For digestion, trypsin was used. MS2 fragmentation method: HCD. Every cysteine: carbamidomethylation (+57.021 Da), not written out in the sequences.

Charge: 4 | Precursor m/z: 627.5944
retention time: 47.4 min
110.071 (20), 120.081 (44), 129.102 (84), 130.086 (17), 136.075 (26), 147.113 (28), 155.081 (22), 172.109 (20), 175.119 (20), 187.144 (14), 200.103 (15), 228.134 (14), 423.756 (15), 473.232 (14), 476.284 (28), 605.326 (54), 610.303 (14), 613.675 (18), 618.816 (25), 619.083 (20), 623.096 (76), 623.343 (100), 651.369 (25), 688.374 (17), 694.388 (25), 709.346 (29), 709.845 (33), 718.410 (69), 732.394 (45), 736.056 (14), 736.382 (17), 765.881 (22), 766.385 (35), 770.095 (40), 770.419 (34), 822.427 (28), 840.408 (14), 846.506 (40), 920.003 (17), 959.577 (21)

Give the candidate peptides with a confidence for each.
QALNEIETRHNEIIKLETSIR (99%)

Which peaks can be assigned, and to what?
ion	m/z
H immonium	110.071
a_2	172.109
y_1	175.119
b_2	200.103
int LN	228.134
y_7^2	423.756
y_4	476.284
y_5	605.326
y_15^3	613.675
parent-H2O^4	623.096
parent-NH3^4	623.343
y_16^3	651.369
y_17^3	694.388
b_12-H2O^2	709.346
b_12-NH3^2	709.845
y_6	718.410
y_18^3	732.394
b_13-H2O^2	765.881
b_13-NH3^2	766.385
y_19^3	770.095
b_14-H2O^2	822.427
y_7	846.506
y_15^2	920.003

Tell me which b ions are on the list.
b2.